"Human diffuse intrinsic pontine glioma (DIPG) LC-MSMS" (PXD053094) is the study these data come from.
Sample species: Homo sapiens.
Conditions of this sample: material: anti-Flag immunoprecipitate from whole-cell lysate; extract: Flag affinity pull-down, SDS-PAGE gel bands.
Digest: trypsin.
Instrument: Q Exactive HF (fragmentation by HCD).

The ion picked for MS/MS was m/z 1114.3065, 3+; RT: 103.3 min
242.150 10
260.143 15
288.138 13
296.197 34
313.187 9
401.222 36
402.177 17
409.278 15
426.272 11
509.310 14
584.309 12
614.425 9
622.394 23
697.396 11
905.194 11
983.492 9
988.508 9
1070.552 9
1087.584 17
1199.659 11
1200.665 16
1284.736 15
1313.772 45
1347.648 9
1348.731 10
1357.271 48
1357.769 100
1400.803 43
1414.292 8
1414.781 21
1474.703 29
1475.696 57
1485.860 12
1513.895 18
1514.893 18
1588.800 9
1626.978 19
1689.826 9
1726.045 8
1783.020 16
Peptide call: LLC(pam)INPPLFEIYQVLLSPTQHHVALIGIK - weak, 40%
Precursor neutral mass: 3339.898 Da
Peaks accounted for:
242.150 10 unknown
260.143 15 unknown
288.138 13 unknown
296.197 34 unknown
313.187 9 unknown
401.222 36 b3
402.177 17 unknown
409.278 15 unknown
426.272 11 unknown
509.310 14 unknown
584.309 12 internal PPLFE
614.425 9 y6
622.394 23 unknown
697.396 11 internal PPLFEI
905.194 11 unknown
983.492 9 unknown
988.508 9 unknown
1070.552 9 unknown
1087.584 17 unknown
1199.659 11 unknown
1200.665 16 unknown
1284.736 15 unknown
1313.772 45 y12
1347.648 9 unknown
1348.731 10 unknown
1357.271 48 y24²⁺
1357.769 100 y24²⁺ M+1
1400.803 43 y13
1414.292 8 y25²⁺
1414.781 21 unknown
1474.703 29 unknown
1475.696 57 unknown
1485.860 12 unknown
1513.895 18 y14
1514.893 18 y14 M+1
1588.800 9 unknown
1626.978 19 y15
1689.826 9 unknown
1726.045 8 y16
1783.020 16 unknown